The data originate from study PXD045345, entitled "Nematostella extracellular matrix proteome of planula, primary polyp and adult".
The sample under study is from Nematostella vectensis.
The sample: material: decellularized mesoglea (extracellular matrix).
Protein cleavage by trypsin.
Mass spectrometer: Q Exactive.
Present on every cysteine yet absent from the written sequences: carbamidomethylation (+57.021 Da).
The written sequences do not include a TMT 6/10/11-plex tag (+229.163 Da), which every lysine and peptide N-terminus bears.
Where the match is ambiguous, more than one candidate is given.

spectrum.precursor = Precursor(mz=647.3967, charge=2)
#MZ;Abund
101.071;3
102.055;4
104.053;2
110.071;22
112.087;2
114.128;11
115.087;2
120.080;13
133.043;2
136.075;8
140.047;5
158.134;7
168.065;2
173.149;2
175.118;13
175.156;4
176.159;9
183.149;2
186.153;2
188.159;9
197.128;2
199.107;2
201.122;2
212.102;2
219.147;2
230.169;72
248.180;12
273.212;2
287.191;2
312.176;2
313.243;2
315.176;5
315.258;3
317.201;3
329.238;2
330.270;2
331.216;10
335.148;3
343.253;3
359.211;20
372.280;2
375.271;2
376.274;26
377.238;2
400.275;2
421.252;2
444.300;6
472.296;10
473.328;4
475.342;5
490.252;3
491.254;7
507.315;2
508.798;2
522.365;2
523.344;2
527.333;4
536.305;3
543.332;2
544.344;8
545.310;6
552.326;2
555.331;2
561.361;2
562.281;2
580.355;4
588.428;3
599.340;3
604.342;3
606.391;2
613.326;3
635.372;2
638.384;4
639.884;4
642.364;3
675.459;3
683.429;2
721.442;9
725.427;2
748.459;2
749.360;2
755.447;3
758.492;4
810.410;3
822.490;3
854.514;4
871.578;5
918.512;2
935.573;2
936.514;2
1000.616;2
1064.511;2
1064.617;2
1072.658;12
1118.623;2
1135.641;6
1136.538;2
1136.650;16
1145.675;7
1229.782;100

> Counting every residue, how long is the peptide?
7 residues in total.

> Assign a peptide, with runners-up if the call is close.
ELM[Oxidation]SLVK
Match confidence: secure

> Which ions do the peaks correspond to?
- imm. E, 102.055
- imm. M, 104.053
- tag ion, 230.169
- a1, 331.216
- b1, 359.211
- y1, 376.274
- a2, 444.300
- b2, 472.296
- y2, 475.342
- b3-CH4SO, 555.331
- y3, 588.428
- parent-H2O++, 638.384
- b4-CH4SO, 642.364
- y4, 675.459
- b5-CH4SO, 755.447
- y5-CH4SO, 758.492
- y5, 822.490
- b6-CH4SO, 854.514
- y6-CH4SO, 871.578
- b6, 918.512
- y6, 935.573

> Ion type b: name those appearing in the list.
b1, b2 and b6.

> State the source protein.
18 kDa Sin3-associated polypeptide (NEMVEDRAFT_v1g226633, A7RY60), residues 64 to 70.

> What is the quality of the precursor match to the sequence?
Calculation gives m/z 647.3963, hence an error of +0.7 ppm.